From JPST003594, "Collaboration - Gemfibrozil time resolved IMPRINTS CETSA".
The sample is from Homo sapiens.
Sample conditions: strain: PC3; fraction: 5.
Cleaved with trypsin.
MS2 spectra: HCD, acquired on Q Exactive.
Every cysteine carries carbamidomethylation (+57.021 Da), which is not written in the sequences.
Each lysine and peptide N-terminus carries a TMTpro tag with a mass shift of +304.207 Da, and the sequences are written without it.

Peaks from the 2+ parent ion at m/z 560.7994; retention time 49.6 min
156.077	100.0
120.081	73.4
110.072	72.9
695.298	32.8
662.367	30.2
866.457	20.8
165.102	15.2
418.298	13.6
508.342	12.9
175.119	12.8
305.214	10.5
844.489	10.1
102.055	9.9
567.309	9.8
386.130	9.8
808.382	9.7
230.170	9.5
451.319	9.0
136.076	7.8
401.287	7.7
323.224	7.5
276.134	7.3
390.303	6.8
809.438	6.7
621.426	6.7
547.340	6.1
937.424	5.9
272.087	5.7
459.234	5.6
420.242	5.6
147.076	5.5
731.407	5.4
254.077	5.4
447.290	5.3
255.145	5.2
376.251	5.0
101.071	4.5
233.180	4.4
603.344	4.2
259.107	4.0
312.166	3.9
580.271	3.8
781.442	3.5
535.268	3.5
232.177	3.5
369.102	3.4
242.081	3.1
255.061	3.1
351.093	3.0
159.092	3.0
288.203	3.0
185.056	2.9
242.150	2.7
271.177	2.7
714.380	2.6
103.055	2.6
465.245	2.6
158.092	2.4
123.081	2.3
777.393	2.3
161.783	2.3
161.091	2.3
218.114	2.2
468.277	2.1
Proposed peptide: IEDFGVH (very high)
Chemical formula: C45[13C]7H78N10[15N]2O15; Monoisotopic mass: 1119.5885 Da; Precursor error: -3.8 ppm; Share of listed intensity explained: 56%; Cleavages seen: 6 of 6; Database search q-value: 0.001; Source protein: COP9 signalosome complex subunit 5 (COPS5, Q92905); Position in protein: 211-217; Protein's organism: Homo sapiens
Peaks accounted for:
* 102.06 = E immonium
* 110.07 = H immonium
* 120.08 = F immonium
* 156.08 = y1+
* 255.15 = y2+
* 305.21 = tag ion
* 312.17 = y3+
* 390.30 = a1+
* 418.30 = b1+
* 459.23 = y4+
* 547.34 = b2+
* 662.37 = b3+
* 781.44 = a4+
* 809.44 = b4+
* 866.46 = b5+